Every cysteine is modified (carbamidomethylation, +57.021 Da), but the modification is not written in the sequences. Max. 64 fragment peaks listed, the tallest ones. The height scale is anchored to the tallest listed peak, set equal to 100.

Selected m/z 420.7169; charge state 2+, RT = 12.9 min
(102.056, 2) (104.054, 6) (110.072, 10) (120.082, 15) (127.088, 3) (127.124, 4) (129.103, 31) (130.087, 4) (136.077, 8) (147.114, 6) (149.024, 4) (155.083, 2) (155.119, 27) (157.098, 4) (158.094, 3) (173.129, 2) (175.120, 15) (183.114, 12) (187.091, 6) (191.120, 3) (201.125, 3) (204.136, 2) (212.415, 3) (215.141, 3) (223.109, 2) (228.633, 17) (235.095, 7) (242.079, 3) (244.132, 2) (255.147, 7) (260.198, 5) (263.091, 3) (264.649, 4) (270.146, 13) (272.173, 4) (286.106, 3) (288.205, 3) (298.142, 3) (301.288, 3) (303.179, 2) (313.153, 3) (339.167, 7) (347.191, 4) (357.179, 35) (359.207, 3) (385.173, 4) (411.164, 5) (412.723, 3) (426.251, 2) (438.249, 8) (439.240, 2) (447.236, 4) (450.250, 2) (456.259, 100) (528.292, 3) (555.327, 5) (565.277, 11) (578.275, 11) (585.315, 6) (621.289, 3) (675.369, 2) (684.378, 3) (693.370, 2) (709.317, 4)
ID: S[-18.0106]DTVPSPR
Estimated probability: 35%
Other candidates: SD[-18.0106]TVPSPR 30%; SDT[-18.0106]VPSPR 25%
These differ only in where the modification sits.
Species: Homo sapiens
Fragment matches (best match): 175.12 -> y1, 272.17 -> y2, 359.21 -> y3, 456.26 -> y4, 228.63 -> y4^2+, 555.33 -> y5, 286.11 -> b3, 385.17 -> b4, 158.09 -> y1-NH3, 255.15 -> y2-NH3, 438.25 -> y4-H2O, 357.18 -> a4

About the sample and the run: Biological source: Homo sapiens. Sample details: material: explant culture medium; clinical group: normal (Collins grade 0-1); treatment: mechanical injury + TNF-alpha/IL-6/sIL-6R; dose: 60% strain impact; 25 ng/mL TNF-alpha + 50 ng/mL IL-6 + 250 ng/mL sIL-6R; time: pooled medium days 3-21; medium: low-glucose phenol red-free DMEM. The protease used was trypsin. MS2 spectra: HCD, acquired on Q Exactive HF-X.